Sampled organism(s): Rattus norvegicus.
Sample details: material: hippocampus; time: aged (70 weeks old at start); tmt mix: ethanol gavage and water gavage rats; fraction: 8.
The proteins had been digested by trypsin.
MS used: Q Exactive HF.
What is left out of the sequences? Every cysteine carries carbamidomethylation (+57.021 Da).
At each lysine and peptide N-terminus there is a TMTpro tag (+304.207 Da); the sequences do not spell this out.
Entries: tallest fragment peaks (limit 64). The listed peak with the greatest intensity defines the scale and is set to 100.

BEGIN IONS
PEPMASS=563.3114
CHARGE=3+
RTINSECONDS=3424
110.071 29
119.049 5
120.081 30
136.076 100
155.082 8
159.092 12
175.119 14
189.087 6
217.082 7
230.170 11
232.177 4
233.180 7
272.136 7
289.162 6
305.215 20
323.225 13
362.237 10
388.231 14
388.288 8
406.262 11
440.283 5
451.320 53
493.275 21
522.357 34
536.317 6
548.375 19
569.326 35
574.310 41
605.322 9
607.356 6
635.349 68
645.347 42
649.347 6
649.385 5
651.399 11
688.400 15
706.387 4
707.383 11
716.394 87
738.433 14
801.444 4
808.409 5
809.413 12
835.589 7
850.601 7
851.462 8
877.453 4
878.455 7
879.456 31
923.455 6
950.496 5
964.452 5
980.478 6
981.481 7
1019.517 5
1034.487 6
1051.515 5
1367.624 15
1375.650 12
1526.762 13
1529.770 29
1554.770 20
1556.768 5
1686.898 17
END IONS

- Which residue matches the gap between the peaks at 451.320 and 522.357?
  The spacing comes out at 71.037. That corresponds to alanine (A), residue mass 71.037.

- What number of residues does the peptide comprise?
  9 residues long.

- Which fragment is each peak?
  y1 +K 451.32 | y2 +A 522.36 | y3 +E 651.40 | y4 +S 738.43 | b1 +T 406.26 | b2 +Y 569.33 | b3 +F 716.39 | b4 +Y 879.46 | b5 +A 950.50 | b6-H2O 1019.52 | a3 688.40 | a4 851.46 | internal SE-CO 189.09 | internal SE 217.08 | immonium F 120.08 | immonium Y 136.08 | tag ion 305.22

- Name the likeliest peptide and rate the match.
  TYFYASEAK - 99%
Probable second peptide in the scan: GMAAAGNYAWVNR (3+, m/z 562.29): y1 175.12 | y2 289.16 | y3 388.23 | b2 493.28 | y4 574.31 | b4 635.35 | y5 645.35 | b5 706.39 | y6 808.41 | b7 877.45